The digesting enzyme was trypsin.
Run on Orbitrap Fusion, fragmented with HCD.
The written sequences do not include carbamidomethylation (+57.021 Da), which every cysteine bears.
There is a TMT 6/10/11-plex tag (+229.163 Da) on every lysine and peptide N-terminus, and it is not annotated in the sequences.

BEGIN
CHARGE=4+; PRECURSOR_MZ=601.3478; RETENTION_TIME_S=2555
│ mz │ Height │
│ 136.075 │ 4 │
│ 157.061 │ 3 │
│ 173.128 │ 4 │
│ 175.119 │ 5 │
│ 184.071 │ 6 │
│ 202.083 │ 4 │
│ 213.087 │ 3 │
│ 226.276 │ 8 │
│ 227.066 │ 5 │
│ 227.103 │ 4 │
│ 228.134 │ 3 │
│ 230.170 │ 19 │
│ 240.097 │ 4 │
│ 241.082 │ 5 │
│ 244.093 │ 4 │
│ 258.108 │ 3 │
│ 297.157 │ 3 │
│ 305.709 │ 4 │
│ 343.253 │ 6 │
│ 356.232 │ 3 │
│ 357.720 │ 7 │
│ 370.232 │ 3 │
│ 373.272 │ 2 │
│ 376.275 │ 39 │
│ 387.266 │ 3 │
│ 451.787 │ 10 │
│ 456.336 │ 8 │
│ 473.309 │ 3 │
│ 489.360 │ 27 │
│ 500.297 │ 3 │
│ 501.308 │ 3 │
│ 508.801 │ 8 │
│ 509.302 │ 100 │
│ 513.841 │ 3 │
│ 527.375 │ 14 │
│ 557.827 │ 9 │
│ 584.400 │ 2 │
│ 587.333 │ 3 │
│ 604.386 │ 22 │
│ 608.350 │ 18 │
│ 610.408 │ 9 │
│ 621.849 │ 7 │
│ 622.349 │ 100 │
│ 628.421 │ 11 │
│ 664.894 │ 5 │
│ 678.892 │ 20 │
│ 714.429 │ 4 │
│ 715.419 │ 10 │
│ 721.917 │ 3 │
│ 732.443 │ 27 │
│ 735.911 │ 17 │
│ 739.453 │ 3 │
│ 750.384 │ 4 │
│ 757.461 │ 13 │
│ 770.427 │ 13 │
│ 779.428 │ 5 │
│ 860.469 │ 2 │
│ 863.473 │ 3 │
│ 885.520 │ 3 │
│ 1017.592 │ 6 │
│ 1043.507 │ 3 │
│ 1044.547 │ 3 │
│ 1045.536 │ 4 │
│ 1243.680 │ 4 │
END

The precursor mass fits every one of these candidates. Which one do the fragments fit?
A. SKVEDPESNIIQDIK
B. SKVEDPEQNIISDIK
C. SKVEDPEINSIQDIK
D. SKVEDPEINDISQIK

SKVEDPEINSIQDIK, candidate C. Number of matched b and y ions: 12 for A, 10 for B, 14 for C and 11 for D.

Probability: 99%
Annotation: 184.071 is internal NS-H2O, 202.083 is internal NS, 213.087 is internal DP, 227.103 is internal PE, 228.134 is internal IN, 230.170 is cleaved tag, 244.093 is internal QD, 357.720 is y(4)-H2O++, 376.275 is y(1), 387.266 is b(3)++, 451.787 is b(4)++, 489.360 is y(2), 500.297 is b(5)-H2O++, 509.302 is b(5)++, 557.827 is b(6)++, 604.386 is y(3), 622.349 is b(7)++, 678.892 is b(8)++, 714.429 is y(4)-H2O, 715.419 is y(4)-NH3, 732.443 is y(4), 735.911 is b(9)++, 770.427 is b(10)-H2O++, 779.428 is b(10)++, 1017.592 is b(5), 1243.680 is b(7)